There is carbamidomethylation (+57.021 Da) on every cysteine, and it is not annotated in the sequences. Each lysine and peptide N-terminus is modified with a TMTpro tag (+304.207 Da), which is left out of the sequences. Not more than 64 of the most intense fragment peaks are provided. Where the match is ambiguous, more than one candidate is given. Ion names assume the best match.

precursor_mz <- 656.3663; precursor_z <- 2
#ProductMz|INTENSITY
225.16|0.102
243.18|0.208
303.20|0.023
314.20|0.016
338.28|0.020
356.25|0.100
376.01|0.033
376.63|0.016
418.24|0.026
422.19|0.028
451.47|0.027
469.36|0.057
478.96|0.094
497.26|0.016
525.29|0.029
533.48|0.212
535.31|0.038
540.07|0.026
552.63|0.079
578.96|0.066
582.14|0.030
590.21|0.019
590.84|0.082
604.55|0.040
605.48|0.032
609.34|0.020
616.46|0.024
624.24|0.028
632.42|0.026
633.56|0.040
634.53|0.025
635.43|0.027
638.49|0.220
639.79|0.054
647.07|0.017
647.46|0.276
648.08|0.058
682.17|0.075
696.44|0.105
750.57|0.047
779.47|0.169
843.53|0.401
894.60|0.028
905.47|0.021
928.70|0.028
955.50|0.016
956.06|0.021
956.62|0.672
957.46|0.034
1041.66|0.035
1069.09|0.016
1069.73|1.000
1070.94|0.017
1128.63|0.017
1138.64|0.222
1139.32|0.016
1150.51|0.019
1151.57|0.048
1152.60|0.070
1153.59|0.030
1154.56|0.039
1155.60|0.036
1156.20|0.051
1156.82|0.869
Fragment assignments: {"y2-H2O": 225.16, "y2": 243.18, "y3-H2O": 338.28, "y3": 356.25, "b1": 418.24, "y4": 469.36, "b2": 533.48, "y5": 616.46, "precursor-H2O 2+": 647.46, "b3": 696.44, "y6": 779.47, "b4": 843.53, "y7": 894.60, "a5": 928.70, "b5": 956.62, "b5 iso1": 957.46, "a6": 1041.66, "b6": 1069.73, "b7-H2O": 1138.64, "b7": 1156.82}
Peptide: LDYFLLSH
Certainty: almost certain, 99%
Modified residues: only the fixed ones; Calculated mass: 1310.7195 Da; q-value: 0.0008; Taxon: Mus musculus; Neutral mass: 1310.718 Da

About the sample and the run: The sample was taken from Mus musculus. Recorded for this sample: material: retina; mixed conditions: nine mouse strains at 4, 12 and 18 months, both sexes, plus pooled carrier channel. The protease used was trypsin. Peptides were fragmented with CID and the spectra were recorded on Orbitrap Eclipse. Fragments were measured at unit resolution, so match them within 0.5 m/z.